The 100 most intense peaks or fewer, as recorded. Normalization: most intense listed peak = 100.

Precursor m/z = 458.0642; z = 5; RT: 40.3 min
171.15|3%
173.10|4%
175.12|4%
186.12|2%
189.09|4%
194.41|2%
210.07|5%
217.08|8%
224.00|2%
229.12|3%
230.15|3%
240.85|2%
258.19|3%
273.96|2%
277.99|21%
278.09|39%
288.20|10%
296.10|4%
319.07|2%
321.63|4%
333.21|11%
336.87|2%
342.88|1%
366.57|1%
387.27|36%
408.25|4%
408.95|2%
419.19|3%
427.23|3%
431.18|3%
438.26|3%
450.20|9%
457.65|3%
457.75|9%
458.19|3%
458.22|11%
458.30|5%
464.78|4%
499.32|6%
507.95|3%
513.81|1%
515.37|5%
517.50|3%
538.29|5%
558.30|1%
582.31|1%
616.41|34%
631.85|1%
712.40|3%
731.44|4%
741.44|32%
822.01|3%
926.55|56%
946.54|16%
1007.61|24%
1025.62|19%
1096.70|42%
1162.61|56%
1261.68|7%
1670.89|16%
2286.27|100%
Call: TRRIVDGKVVSETNDTKVLR (prob. 0.99)
Modified residues: none
Calculated monoisotopic mass: 2285.2815 Da
Mass error: +1.3 ppm
Explained intensity: 51%
Backbone bonds with an ion: 12 of 19
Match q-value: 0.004
Protein: Keratin, type I cytoskeletal 18 (KRT18, P05783)
Species: Homo sapiens
Measured neutral mass: 2285.285 Da
Order taken from the database: T1-D6, G7-K8, T13-N14
Fragment annotation: y1 (175.12), internal GK (186.12), internal SE-CO (189.09), internal SE (217.08), internal TK (230.15), y4^2+ (258.19), y2 (288.20), y3 (387.27), y4 (515.37), y9^2+ (538.29), y5 (616.41), b13-H2O^2+ (712.40), y6 (731.44), b6 (741.44), b8 (926.55), y8 (946.54), b9-H2O (1007.61), b9 (1025.62), y10 (1162.61), y11 (1261.68), b15 (1670.89)

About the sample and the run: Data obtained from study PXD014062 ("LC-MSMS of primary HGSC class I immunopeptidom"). Organism(s): Homo sapiens. Survey of the MHC class I immunopeptidome of primary high-grade serous ovarian cancer tumors to find tumor-specific antigens, including those from non-exonic and aberrantly expressed sequences. Each tumor was analysed separately, with some tumors injected twice; there are no treatment or control groups. Conditions of this sample: material: ovarian tumor tissue; clinical group: high-grade serous ovarian carcinoma; extract: MHC class I immunoprecipitated peptides (W6/32). The experiment did not involve protease digestion of the sample. Analysis was carried out on Q Exactive HF.